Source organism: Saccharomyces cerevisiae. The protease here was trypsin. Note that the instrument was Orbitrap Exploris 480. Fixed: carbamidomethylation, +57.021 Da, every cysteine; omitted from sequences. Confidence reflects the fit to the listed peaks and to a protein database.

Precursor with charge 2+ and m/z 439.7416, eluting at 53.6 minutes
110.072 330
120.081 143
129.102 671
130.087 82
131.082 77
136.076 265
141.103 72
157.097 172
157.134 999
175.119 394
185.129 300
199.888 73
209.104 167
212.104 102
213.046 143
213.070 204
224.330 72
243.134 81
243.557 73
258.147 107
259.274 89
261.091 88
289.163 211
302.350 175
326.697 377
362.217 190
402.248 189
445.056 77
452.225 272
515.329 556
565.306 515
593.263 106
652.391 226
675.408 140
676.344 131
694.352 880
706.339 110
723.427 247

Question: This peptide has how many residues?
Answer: It has 7 residues.

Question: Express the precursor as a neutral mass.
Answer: 877.469 Da = 2 × (m/z − 1.00728).

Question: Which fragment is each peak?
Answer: 157.134 -> a2, 694.352 -> y5, 565.306 -> y4, 175.119 -> y1, 185.129 -> b2, 452.225 -> y3, 136.076 -> imm Y, 289.163 -> y2, 676.344 -> y5-H2O, 243.134 -> LE internal

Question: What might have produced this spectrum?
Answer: ALELYNR
Confidence: 0.99